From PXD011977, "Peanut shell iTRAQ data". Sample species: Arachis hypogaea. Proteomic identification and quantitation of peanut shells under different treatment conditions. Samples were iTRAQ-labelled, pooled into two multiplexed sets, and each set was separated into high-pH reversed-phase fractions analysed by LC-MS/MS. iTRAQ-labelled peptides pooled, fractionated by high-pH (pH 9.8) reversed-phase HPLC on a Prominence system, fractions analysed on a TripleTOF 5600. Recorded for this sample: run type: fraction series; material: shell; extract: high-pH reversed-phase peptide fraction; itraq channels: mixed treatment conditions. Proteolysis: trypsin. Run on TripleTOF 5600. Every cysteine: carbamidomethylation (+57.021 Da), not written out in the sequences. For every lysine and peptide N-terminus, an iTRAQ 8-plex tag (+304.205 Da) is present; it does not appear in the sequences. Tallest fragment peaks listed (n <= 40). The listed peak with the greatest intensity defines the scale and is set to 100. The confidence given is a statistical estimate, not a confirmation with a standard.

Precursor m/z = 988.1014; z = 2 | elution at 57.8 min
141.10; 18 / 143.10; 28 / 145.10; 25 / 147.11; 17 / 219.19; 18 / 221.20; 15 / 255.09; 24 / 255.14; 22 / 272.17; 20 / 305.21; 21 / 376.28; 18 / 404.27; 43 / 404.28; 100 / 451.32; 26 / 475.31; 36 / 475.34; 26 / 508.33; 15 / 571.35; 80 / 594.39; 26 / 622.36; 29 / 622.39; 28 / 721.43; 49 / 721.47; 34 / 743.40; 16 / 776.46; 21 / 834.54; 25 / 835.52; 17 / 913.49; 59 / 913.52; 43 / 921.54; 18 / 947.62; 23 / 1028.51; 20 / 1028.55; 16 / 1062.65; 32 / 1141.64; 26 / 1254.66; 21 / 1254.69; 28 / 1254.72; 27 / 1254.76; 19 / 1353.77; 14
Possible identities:
  VAFVLIDGLGDVSLPR 0.99
Modifications: only the fixed ones
Precursor mass error: +21.5 ppm
Explained intensity: 48%
Bond coverage: 9 of 15
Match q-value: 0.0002
Observed mass: 1974.188 Da
Order taken from the database: A2-F3, G8-L9, G10-D11, V12-L14, P15-R16
Fragment matches:
141.10; 18 <?> / 143.10; 28 <?> / 145.10; 25 <?> / 147.11; 17 <?> / 219.19; 18 <?> / 221.20; 15 <?> / 255.09; 24 <?> / 255.14; 22 <y2-NH3> / 272.17; 20 <y2> / 305.21; 21 <tag ion> / 376.28; 18 <?> / 404.27; 43 <?> / 404.28; 100 <b1> / 451.32; 26 <?> / 475.31; 36 <?> / 475.34; 26 <?> / 508.33; 15 <?> / 571.35; 80 <y5> / 594.39; 26 <a3> / 622.36; 29 <?> / 622.39; 28 <b3> / 721.43; 49 <?> / 721.47; 34 <b4> / 743.40; 16 <y7> / 776.46; 21 <?> / 834.54; 25 <b5> / 835.52; 17 <?> / 913.49; 59 <?> / 913.52; 43 <y9> / 921.54; 18 <?> / 947.62; 23 <b6> / 1028.51; 20 <?> / 1028.55; 16 <y10> / 1062.65; 32 <b7> / 1141.64; 26 <y11> / 1254.66; 21 <?> / 1254.69; 28 <?> / 1254.72; 27 <y12> / 1254.76; 19 <?> / 1353.77; 14 <y13>